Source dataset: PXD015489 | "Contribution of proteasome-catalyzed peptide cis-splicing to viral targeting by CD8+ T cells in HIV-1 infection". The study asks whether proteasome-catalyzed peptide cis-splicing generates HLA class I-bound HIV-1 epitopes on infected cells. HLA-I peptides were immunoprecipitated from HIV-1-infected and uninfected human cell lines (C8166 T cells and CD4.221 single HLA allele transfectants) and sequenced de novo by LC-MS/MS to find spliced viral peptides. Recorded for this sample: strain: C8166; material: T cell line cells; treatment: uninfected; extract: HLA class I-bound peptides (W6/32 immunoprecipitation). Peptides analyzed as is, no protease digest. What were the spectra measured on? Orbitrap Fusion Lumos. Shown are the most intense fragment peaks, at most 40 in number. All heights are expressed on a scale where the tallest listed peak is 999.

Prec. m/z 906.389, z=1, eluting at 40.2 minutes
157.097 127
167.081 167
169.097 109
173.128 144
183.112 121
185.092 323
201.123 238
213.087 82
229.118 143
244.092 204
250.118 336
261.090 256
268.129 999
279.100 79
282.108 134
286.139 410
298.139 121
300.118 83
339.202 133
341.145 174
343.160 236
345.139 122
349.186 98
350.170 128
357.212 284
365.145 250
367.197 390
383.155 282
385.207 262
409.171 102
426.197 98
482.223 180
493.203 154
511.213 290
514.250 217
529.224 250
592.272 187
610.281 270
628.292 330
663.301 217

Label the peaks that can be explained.
279.10 [y2 +EM], 663.30 [y6], 244.09 [b3 +GAD], 341.15 [b4 +P], 529.22 [b6 +ST], 628.29 [b7 +V], 261.09 [y2-H2O], 511.21 [b6-H2O], 610.28 [b7-H2O], 268.13 [internal PST-H2O], 282.11 [internal DPS-H2O], 286.14 [internal PST], 300.12 [internal DPS], 385.21 [internal PSTV], 514.25 [internal PSTVE]

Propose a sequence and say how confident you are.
{"GADPSTVEM": "very high"}

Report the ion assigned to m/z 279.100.
The peak at m/z 279.100 comes from y2, that is, the last 2 residues (EM), charge 1+.

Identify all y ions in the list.
y2 and y6.